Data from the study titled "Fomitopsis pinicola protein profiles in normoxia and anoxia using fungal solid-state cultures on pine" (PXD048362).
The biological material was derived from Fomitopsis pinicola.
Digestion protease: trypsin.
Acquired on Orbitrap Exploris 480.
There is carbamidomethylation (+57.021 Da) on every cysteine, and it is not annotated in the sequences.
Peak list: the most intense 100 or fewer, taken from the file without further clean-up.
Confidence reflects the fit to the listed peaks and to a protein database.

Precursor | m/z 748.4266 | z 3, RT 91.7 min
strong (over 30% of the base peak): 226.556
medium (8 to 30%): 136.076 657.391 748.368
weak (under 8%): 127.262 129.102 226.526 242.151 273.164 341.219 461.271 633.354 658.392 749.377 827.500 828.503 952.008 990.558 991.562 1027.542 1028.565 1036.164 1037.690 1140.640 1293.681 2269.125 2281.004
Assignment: AGLVADGTVKDILYGLPVSLNK (90%)
Formula: C102H171N25O31; Observed mass: 2242.258 Da
Marked peaks:
y4: 461.271
y6: 657.391
y8: 827.500
y9: 990.558
b3: 242.151
b4: 341.219
b11: 1027.542
b12: 1140.640
y1-H2O: 129.102
imm. Y: 136.076
y6 isotope: 658.392
y8 isotope: 828.503
y9 isotope: 991.562